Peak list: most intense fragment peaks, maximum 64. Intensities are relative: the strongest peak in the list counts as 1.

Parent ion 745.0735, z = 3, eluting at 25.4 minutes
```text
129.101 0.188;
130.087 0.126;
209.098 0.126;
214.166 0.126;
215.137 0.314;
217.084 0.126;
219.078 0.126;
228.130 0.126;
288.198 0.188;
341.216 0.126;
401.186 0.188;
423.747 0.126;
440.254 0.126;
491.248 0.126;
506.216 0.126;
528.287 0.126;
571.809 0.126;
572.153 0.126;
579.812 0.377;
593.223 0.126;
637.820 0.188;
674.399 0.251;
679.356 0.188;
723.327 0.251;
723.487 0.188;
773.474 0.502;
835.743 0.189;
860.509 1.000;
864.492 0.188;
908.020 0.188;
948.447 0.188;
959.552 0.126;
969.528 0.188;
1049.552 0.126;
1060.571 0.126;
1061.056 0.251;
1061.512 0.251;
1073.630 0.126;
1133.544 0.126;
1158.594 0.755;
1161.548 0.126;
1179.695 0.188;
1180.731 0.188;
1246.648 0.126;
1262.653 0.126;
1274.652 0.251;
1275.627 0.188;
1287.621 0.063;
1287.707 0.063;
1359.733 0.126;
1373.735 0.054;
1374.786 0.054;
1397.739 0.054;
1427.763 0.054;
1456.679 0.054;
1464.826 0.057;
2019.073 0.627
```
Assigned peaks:
- y6, 674.399
- y7, 773.474
- y8, 860.509
- y13, 1359.733
- y16^2, 864.492
- y17^2, 908.020
- y19, 2019.073
- y20^2, 1060.571
- b2, 215.137
- b12, 1274.652
- b12^2, 637.820
- b13, 1373.735
- y1-H2O, 129.101
- y1-NH3, 130.087
- b4-H2O, 401.186
- b10-NH3^2, 528.287
- b11-NH3^2, 571.809
- a12, 1246.648
Sequence: ITGM(ox)SLRVPTSDVSVVDLTVK
Reliability: 90%
Alternative assignments: -
PTMs: oxidation on M4; Chemical formula: C96H169N25O33S; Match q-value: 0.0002; Measured neutral mass: 2232.199 Da

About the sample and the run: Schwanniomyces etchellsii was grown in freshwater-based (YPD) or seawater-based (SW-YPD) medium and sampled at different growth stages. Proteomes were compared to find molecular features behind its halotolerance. Experimental condition: organism: Schwanniomyces etchellsii; strain: CECT 11406; material: yeast cells. The peptides come from proteins digested with trypsin. Tandem mass spectra were obtained on TripleTOF 6600+.